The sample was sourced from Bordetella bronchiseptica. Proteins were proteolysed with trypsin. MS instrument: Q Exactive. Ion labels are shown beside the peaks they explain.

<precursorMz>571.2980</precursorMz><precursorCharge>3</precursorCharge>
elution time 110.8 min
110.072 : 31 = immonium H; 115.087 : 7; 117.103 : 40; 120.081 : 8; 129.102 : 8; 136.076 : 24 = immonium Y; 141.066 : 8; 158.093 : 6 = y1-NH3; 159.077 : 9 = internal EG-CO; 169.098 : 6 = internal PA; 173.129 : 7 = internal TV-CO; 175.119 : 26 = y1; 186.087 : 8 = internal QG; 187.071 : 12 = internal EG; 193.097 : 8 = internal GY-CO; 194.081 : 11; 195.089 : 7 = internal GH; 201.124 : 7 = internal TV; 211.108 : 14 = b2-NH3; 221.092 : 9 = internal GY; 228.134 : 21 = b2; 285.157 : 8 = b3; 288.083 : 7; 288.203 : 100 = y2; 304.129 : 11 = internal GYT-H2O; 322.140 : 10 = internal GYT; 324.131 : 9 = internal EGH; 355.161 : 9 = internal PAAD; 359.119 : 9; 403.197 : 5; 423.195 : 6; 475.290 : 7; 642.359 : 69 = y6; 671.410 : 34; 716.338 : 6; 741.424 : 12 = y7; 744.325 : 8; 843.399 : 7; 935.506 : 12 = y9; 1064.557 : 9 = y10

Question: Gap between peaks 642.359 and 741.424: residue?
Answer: The two peaks differ by 99.065; this matches valine (V), residue mass 99.068.

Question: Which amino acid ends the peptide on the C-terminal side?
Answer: Arginine, i.e. R.

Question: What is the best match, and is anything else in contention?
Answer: VQGYTVEGHVPAADIR 99%

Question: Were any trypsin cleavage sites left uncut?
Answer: Count: 0.

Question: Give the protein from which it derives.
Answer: PF04214 family protein (L490_4296, A0ABR4RI35), residues 84 to 99.

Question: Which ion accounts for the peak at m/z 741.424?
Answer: Peak at m/z 741.424, assigned y7: the last 7 residues (VPAADIR), charge 1+.

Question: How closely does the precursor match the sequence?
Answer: By calculation the m/z is 571.2969, which means an error of +1.9 ppm.